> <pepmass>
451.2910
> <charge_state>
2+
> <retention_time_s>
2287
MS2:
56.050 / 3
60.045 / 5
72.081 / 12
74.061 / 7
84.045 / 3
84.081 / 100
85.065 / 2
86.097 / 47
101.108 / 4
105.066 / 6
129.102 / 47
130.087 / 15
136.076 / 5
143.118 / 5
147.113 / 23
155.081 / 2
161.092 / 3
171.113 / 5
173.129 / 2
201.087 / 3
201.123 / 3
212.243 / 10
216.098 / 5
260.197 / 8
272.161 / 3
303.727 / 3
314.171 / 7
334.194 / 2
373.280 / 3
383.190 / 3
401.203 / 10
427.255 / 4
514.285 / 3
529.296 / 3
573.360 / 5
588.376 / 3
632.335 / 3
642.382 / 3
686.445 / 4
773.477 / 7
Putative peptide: KSIAEILK, probability 0.99
PTMs: none
Molecular formula: C41H76N10O12
Theoretical neutral mass: 900.5644 Da
Explained intensity: 77%
Cleavages seen: 6 of 7
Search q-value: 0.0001
Observed mass: 900.567 Da
Order taken from the database: A4-E5
Fragment ions:
- y1, 147.113
- y2, 260.197
- y3, 373.280
- y5, 573.360
- y6, 686.445
- y7, 773.477
- b5, 529.296
- b6, 642.382
- y1-H2O, 129.102
- y1-NH3, 130.087
- a1, 101.108
- internal SIA, 272.161
- internal IAE, 314.171
- internal SIAE, 401.203
- internal IAEI, 427.255
- S immonium, 60.045
- E-H2O immonium, 84.045
- K-NH3 immonium, 84.081
- L/I immonium, 86.097

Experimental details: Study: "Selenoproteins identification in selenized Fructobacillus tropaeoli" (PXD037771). Species sampled: Fructobacillus tropaeoli. Recorded for this sample: strain: CRL 2034; material: cell-free extract; medium: MRSf; time: 24 h growth; extract: size-exclusion chromatography selenium peak fraction, trypsin digest. Protease for the digest: trypsin. How were the spectra acquired? On Q Exactive HF, using HCD.